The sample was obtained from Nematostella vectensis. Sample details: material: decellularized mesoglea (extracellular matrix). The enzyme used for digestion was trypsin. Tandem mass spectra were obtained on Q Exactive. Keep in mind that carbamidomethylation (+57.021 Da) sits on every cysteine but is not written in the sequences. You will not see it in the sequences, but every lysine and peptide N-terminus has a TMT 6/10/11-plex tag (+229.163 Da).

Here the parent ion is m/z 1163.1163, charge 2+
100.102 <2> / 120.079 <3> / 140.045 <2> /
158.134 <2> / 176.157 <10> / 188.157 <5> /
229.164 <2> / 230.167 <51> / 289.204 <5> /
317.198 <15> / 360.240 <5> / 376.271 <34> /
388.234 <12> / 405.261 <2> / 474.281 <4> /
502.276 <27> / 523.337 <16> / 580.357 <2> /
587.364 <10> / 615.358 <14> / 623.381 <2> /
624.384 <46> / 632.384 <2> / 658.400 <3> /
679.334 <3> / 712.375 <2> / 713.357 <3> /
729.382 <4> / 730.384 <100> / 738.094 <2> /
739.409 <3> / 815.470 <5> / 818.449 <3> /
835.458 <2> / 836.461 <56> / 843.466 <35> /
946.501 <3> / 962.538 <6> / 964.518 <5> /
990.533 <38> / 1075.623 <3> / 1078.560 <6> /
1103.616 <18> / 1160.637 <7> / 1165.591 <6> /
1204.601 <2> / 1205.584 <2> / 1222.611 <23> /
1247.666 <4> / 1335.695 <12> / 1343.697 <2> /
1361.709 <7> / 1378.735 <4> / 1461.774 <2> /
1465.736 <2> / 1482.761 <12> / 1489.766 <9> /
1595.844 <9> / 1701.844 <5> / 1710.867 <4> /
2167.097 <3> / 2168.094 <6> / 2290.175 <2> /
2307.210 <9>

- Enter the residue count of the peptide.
  17 residues long.

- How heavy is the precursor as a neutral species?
  (m/z − 1.00728) × 2 = 2324.218 Da.

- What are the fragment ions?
  376.271 y1, 523.337 y2, 624.384 y3, 739.409 y4, 836.461 y5, 964.518 y6, 1078.560 y7, 1165.591 y8, 1222.611 y9, 1335.695 y10, 1482.761 y11, 1595.844 y12, 1710.867 y13, 317.198 b1, 388.234 b2, 502.276 b3, 615.358 b4, 730.384 b5, 843.466 b6, 990.533 b7, 1103.616 b8, 1160.637 b9, 1247.666 b10, 1361.709 b11, 1489.766 b12, 1701.844 b14, 818.449 y5-H2O, 946.501 y6-H2O, 1204.601 y9-H2O, 1205.584 y9-NH3, 1465.736 y11-NH3, 712.375 b5-H2O, 713.357 b5-NH3, 1343.697 b11-H2O, 289.204 a1, 360.240 a2, 474.281 a3, 587.364 a4, 815.470 a6, 962.538 a7, 1075.623 a8, 1461.774 a12, 120.079 imm(F), 230.167 whole tag

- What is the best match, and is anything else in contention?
  SANLDIFLGSNQPDTFK 99%